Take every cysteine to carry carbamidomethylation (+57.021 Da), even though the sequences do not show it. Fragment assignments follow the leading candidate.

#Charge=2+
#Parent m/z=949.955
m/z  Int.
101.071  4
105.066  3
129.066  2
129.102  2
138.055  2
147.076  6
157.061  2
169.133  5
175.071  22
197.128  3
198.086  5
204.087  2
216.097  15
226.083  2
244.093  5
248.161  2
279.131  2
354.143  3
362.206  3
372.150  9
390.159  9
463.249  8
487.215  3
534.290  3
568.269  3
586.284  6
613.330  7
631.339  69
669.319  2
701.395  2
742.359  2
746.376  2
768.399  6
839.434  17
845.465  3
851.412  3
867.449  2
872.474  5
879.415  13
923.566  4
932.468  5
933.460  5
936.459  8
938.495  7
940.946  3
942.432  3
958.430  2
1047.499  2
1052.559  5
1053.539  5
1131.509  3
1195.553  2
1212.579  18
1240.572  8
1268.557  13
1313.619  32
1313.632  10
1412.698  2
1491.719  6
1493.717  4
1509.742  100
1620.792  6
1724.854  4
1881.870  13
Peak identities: 248.16: y2 +TK, 362.21: y3 +N, 463.25: y4 +T, 534.29: y5 +A, 631.34: y6 +P, 768.40: y7 +H, 839.43: y8 +A, 938.50: y9 +V, 1052.56: y10 +N, 1212.58: y11 +C, 1313.63: y12 +T, 1412.70: y13 +V, 1509.74: y14 +P, 1724.85: y16 +SQ, 175.07: b2 +SS, 390.16: b4 +SQ, 487.22: b5 +P, 586.28: b6 +V, 1131.51: b11, 1268.56: b12 +H, 129.10: y1-H2O, 613.33: y6-H2O, 1195.55: y11-NH3, 1491.72: y14-H2O, 746.38: y14-H2O++, 1620.79: y15-NH3, 157.06: b2-H2O, 244.09: b3-H2O, 372.15: b4-H2O, 568.27: b6-H2O, 669.32: b7-H2O, 147.08: a2, 1240.57: a12, 940.95: precursor-H2O++, 169.13: internal PV-CO, 197.13: internal PV, 198.09: internal SQ-H2O, 216.10: internal SQ, 101.07: Imm-Q
Ranked matches: {"SSSQPVTCNVAHPATNTK": "high, 99%"}
Modifications: only the fixed ones
Calculated mass: 1897.8952 Da
Bond coverage: 14 of 17
Cleavage: one end was not made by the enzyme
Residues whose order the peaks leave open: S3-Q4, T17-K18

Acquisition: The sample was prepared from Homo sapiens. The digesting enzyme was trypsin. The mass spectrometer used for acquisition was Q Exactive. Where isotope peaks gave a fragment's charge, it was converted to its singly charged m/z.